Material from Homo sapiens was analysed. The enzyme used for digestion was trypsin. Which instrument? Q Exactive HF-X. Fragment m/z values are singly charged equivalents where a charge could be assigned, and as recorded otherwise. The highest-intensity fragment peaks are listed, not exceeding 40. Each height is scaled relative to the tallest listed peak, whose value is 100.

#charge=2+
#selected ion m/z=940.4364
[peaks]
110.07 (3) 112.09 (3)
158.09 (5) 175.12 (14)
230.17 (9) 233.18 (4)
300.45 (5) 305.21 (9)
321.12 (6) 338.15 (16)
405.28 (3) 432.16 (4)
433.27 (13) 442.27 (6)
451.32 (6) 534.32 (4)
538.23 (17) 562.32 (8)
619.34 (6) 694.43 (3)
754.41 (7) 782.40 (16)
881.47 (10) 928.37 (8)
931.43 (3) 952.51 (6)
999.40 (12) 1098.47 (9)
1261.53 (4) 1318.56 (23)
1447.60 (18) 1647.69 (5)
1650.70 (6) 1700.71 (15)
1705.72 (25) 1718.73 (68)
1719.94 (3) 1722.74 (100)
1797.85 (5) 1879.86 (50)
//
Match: (tmtpro)-QEGYVASSSEAEM(diox)R
Probability correct: 90%
Lower-ranked matches: nothing close
Modified residues: a TMTpro tag on the N-terminus and dioxidation on M13
Formula: C70[13C]7H123N19[15N]2O31S
Calculated mass: 1878.8590 Da
Precursor error: -0.4 ppm
Share of listed intensity explained: 50%
Bonds covered: 9 of 13
Source protein: Titin (TTN, Q8WZ42)
Species: Homo sapiens
Marked peaks:
y1 175.12
y2 338.15
y4 538.23
y8 928.37
y9 999.40
y10 1098.47
y11 1261.53
y12 1318.56
y13 1447.60
b1 433.27
b2 562.32
b3 619.34
b4 782.40
b5 881.47
b6 952.51
y1-NH3 158.09
y2-NH3 321.12
a1 405.28
a2 534.32
a4 754.41
parent-H2O++ 931.43
parent 1879.86
Imm-R-NH3 112.09
intact tag 305.21